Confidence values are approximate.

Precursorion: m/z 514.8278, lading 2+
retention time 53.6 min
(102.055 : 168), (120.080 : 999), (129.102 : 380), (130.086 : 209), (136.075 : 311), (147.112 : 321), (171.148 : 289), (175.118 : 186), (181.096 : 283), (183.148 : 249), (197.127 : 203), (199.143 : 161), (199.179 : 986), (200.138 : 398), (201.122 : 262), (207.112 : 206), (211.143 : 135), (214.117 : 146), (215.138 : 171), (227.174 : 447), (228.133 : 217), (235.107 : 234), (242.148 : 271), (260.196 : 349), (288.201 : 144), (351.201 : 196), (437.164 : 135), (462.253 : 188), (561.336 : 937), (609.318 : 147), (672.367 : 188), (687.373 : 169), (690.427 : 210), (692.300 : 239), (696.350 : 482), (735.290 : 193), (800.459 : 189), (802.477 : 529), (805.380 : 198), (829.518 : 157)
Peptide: LIIQPIGFK, secure
Molecular formula: C51H85N11O11
Bond coverage: 4 of 8
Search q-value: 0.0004
Observed mass: 1027.641 Da
Specificity: one end was not made by the enzyme
Peak annotations: 147.112 y1 +K, 351.201 y3 +GF, 561.336 y5 +PI, 802.477 y7 +IQ, 227.174 b2 +LI, 129.102 y1-H2O, 130.086 y1-NH3, 672.367 y6-NH3, 199.179 a2, 183.148 PI-CO internal, 211.143 PI internal, 242.148 IQ internal, 120.080 imm F

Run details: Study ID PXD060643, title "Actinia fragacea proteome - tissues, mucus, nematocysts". The biological material was derived from Actinia fragacea. Proteins were cut into peptides with trypsin. Fragment spectra were generated by HCD and measured on Q Exactive HF.